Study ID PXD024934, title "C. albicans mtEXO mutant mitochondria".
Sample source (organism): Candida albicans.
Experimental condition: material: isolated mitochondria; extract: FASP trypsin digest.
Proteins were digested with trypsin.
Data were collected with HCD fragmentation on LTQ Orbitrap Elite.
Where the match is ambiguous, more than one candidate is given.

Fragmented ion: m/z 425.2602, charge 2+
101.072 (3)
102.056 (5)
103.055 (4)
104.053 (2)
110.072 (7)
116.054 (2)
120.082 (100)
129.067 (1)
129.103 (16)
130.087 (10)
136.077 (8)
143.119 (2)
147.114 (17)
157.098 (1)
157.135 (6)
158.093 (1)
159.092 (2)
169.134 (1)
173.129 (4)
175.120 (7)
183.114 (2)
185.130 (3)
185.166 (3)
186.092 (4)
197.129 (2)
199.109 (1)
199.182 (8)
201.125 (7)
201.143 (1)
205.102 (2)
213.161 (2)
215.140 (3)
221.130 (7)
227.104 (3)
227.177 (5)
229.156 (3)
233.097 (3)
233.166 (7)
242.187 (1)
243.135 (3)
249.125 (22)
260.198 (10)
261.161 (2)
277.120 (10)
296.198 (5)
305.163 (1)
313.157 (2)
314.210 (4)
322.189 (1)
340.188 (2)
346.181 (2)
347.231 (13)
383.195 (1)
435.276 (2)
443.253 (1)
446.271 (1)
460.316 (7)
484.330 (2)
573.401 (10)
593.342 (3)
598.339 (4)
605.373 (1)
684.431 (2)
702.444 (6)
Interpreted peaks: 147.114 [y1+ +K], 260.198 [y2+ +L], 347.231 [y3+ +S], 460.316 [y4+ +L], 573.401 [y5+ +I], 702.444 [y6+ +E], 277.120 [b2+ +FE], 129.103 [y1-H2O+], 130.087 [y1-NH3+], 242.187 [y2-H2O+], 684.431 [y6-H2O+], 249.125 [a2+], 173.129 [internal LS-CO], 183.114 [internal LS-H2O], 199.182 [internal IL-CO], 201.125 [internal LS], 215.140 [internal EI-CO], 227.177 [internal IL], 243.135 [internal EI], 296.198 [internal ILS-H2O], 314.210 [internal ILS], 443.253 [internal EILS], 102.056 [Imm-E], 120.082 [Imm-F]
Top candidate: FEILSLK (secure, 99%)
Modified residues: none | Chemical formula: C41H68N8O11 | Calculated mass: 848.5008 Da | Explained intensity: 70% | Bonds covered: 6 of 6 | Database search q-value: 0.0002 | From protein: Emp46p (EMP46, A0A1D8PTF1) | Protein positions: 221-227 | Organism: Candida albicans